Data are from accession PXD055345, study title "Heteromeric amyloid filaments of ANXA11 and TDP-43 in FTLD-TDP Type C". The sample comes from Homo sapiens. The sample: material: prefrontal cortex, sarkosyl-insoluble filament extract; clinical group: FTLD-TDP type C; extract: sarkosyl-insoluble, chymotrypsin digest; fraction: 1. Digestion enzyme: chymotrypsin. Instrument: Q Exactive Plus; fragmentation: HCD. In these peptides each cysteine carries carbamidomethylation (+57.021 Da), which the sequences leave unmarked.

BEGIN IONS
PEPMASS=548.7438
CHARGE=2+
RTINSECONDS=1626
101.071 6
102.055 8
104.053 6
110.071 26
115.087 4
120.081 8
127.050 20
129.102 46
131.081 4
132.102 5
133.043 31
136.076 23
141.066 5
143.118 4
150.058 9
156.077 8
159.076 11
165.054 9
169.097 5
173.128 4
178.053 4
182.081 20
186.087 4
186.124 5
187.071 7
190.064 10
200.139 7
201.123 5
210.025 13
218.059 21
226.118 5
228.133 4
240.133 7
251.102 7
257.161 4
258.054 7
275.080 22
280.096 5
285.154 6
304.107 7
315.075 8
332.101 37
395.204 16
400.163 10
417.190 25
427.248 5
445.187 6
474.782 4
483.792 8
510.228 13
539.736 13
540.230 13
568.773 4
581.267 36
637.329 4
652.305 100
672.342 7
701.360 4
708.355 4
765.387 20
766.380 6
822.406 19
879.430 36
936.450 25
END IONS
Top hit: CGGGIAADRGY (confidence 99%)
Matched intensity: 63%; Bonds covered: 9 of 10; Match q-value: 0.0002; Taxon: Homo sapiens; Neutral mass: 1095.473 Da; Order taken from the database: R9-G10
Identified fragments: 133.043 (a1); 136.076 (Imm-Y); 159.076 (int AD-CO); 182.081 (y1); 187.071 (int AD); 190.064 (a2); 218.059 (b2); 228.133 (int GGI); 275.080 (b3); 285.154 (int GGGI); 304.107 (a4); 332.101 (b4); 395.204 (y3); 417.190 (a5); 445.187 (b5); 510.228 (y4); 539.736 (p-H2O 2+); 540.230 (p-NH3 2+); 581.267 (y5); 652.305 (y6); 765.387 (y7); 822.406 (y8); 879.430 (y9); 936.450 (y10)